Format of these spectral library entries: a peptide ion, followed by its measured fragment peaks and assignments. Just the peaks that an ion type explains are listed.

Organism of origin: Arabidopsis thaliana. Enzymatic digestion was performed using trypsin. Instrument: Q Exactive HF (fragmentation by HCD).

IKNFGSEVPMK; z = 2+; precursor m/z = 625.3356
147.113 | 0.313 (y1)
225.160 | 0.040 (b2-NH3)
242.186 | 0.215 (b2)
278.153 | 0.122 (y2)
356.231 | 0.158 (b3)
375.206 | 1.000 (y3)
474.276 | 0.174 (y4)
560.276 | 0.070 (y10-NH3^2)
568.793 | 0.311 (y10^2)
603.322 | 0.043 (y5)
690.349 | 0.065 (y6)
747.371 | 0.313 (y7)
875.464 | 0.095 (b8)
894.440 | 0.307 (y8)
990.479 | 0.052 (y9-H2O)
991.458 | 0.091 (y9-NH3)
1008.481 | 0.797 (y9)
1136.584 | 0.048 (y10)
Chance of being right: 99%